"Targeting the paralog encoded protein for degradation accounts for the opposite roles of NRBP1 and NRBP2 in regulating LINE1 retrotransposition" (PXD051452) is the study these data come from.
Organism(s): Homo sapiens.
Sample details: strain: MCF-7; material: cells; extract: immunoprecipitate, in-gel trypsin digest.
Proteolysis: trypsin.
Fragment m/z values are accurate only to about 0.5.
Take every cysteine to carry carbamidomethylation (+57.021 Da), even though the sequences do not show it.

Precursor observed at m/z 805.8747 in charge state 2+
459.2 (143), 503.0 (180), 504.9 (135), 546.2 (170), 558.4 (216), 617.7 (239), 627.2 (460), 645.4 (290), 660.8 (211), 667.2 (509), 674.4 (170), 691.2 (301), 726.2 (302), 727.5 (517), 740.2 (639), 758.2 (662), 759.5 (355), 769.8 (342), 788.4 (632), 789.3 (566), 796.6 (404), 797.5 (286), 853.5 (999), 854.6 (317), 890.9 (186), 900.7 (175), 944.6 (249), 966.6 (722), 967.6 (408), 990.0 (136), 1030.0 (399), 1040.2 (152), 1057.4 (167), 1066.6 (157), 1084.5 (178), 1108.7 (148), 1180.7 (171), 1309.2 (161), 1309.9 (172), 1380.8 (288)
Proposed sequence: TEAEDVLGELEYDK
How sure: 99%
Alternative assignments: n/a
Modified residues: none | Theoretical neutral mass: 1609.7359 Da | Precursor error: -0.7 ppm | Bonds covered: 7 of 13 | Source protein: Protein capicua homolog (CIC, Q96RK0) | Location: 2353-2366 | Measured neutral mass: 1609.735 Da | Specificity: one end was not made by the enzyme
Identified fragments: 667.2 y5+ | 853.5 y7+ | 966.6 y8+ | 1180.7 y10+ | 1309.9 y11+ | 1380.8 y12+ | 691.2 y12++ | 546.2 b5+ | 645.4 b6+ | 944.6 b9+ | 854.6 y7+ M+1 | 967.6 y8+ M+1